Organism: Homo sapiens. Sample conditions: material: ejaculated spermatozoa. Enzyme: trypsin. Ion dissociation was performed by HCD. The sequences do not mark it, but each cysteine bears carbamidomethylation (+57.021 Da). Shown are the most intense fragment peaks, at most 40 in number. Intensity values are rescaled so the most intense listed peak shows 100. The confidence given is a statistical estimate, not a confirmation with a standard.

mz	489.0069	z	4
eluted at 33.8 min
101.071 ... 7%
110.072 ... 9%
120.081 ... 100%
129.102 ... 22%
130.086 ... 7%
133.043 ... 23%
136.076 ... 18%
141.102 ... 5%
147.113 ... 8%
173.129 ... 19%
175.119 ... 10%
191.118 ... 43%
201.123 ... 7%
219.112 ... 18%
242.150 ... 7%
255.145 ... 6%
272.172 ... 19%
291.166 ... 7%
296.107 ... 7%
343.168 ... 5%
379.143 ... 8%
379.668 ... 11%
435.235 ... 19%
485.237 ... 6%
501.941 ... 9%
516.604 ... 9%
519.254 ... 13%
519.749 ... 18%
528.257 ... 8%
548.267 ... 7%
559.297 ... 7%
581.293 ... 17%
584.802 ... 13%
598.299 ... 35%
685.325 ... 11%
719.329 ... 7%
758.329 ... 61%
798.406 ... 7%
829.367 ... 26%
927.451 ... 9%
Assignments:
- y1, 147.113
- y3, 291.166
- y5, 548.267
- y6, 685.325
- y6 2+, 343.168
- y7, 798.406
- y8, 927.451
- y9 2+, 528.257
- y10 2+, 584.802
- y1-H2O, 129.102
- y1-NH3, 130.086
- y9-H2O 2+, 519.254
- y9-NH3 2+, 519.749
- b2-H2O 2+, 120.081
- b5-NH3, 485.237
- a1, 101.071
- Imm-H, 110.072
Possible identities:
1. QKTSGPSVIQEIHQESGK (prob. 0.90)
Molecular formula: C82H137N25O30; Monoisotopic mass: 1951.9963 Da; Error: +1.1 ppm; Bonds covered: 8 of 17; Source protein: Uncharacterized protein C10orf62 (C10orf62, Q5T681); Location: 98-115; Protein's organism: Homo sapiens; Order not fixed by the main ion series: Q1-V8, Q14-E15, S16-G17
Likely interfering peptide: FACYYPR, charge 2, m/z 488.72; its peaks: y1 175.119, b2 219.112, y2 272.172, b3 379.143, y3 435.235, y4 598.299, y5 758.329, y6 829.367